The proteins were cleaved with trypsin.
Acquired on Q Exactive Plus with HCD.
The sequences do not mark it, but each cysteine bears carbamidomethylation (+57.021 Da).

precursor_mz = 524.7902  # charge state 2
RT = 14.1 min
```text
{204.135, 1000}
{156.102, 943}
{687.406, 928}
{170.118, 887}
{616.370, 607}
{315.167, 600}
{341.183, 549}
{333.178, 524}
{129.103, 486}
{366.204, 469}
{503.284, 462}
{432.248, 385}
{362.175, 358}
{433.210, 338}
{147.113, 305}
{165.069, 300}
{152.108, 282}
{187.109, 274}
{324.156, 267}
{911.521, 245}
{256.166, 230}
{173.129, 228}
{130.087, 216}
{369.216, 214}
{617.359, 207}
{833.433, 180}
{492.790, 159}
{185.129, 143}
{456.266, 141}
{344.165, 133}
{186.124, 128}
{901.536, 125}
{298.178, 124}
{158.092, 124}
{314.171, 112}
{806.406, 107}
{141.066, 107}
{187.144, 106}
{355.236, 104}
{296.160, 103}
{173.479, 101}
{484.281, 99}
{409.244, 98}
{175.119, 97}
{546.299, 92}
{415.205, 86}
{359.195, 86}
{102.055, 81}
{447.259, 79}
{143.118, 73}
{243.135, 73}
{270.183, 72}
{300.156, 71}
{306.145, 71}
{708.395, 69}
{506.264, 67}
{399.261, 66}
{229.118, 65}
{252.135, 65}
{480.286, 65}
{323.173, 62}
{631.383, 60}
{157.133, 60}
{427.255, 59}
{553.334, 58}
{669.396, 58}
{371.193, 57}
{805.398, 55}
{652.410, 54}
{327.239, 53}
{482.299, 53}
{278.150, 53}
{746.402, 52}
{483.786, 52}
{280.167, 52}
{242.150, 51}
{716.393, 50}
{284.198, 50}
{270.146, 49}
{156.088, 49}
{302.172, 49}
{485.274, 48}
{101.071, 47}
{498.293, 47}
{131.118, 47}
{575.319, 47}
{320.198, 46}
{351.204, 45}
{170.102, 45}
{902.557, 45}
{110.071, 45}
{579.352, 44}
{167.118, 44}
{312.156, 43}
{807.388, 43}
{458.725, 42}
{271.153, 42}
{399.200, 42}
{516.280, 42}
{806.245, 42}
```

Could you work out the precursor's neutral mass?
It is 1047.566 Da, since (m/z − 1.00728) × 2 gives that value.

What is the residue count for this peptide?
It has 9 residues.

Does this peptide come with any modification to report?
Yes. On the peptide: oxidation on M1 and hydroxyisobutyrylation on K2.

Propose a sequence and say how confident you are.
M(ox)K(hib)ALAVEGK
Est. probability: 90%

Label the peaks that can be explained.
imm(E) (102.055); y1-H2O (129.103); y1-NH3 (130.087); y1 (147.113); internal-AL-CO (157.133); internal-AL (185.129); y2-H2O (186.124); y2-NH3 (187.109); y2 (204.135); internal-VE (229.118); internal-ALA (256.166); internal-LAV (284.198); b2-CH4SO (298.178); internal-AVE (300.156); y3-H2O (315.167); y3 (333.178); b2-H2O (344.165); internal-ALAV (355.236); b2 (362.175); b3-CH4SO (369.216); internal-K(hib)AL (399.261); b3-H2O (415.205); y4 (432.248); b3 (433.210); b4-CH4SO (482.299); y5-H2O (485.274); precursor-CH4SO++ (492.790); y5 (503.284); precursor-NH3++ (516.280); b4 (546.299); b5-CH4SO (553.334); y6 (616.370); b6-CH4SO (652.410); y7-H2O (669.396); y7 (687.406); b6 (716.393); y8 (901.536)

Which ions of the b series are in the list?
b2, b3, b4 and b6.

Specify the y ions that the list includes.
y1, y2, y3, y4, y5, y6, y7 and y8.

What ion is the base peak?
m/z: 204.135 | Ion: y2 | Description: the last 2 residues (GK), charge 1+

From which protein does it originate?
Spectrin beta chain, non-erythrocytic 1 (Sptbn1, Q62261), residues 280 to 288; it is shared, with other genes numbering 2.